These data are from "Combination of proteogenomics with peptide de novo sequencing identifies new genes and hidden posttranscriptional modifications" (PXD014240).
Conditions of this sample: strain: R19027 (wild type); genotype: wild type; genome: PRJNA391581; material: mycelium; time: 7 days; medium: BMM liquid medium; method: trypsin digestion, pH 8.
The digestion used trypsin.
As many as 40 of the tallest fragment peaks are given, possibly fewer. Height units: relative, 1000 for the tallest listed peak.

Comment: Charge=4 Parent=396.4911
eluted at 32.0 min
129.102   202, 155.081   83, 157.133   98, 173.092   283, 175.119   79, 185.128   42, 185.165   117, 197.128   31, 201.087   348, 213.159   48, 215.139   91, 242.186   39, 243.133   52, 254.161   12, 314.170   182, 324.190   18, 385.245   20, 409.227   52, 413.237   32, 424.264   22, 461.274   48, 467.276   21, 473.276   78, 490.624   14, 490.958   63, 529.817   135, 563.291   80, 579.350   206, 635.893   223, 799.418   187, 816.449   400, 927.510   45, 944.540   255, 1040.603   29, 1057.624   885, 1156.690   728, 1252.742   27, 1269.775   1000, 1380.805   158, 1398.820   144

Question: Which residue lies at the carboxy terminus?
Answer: Arginine [R].

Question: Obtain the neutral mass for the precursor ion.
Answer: In daltons, 1581.935, from (m/z − 1.00728) × 4.

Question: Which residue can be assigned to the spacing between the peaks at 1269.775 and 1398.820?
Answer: The separation is 129.045, consistent with glutamate (E) at residue mass 129.043.

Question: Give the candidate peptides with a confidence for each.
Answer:
- LAELVLKPRPQYR | 99%

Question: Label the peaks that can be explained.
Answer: y1 (175.12), y4 (563.29), y6 (816.45), y7 (944.54), y8 (1057.62), y9 (1156.69), y10 (1269.78), y11 (1398.82), y12^3 (490.62), b2 (185.13), b3 (314.17), y6-NH3 (799.42), y7-NH3 (927.51), y8-NH3 (1040.60), y10-NH3 (1252.74), y11-H2O (1380.81), b8-NH3^2 (424.26), a2 (157.13), int. AE-CO (173.09), int. LV-CO (185.17), int. AE (201.09), int. LV (213.16), int. EL-CO (215.14), int. LK (242.19), int. EL (243.13), int. PR (254.16), int. AELV (413.24)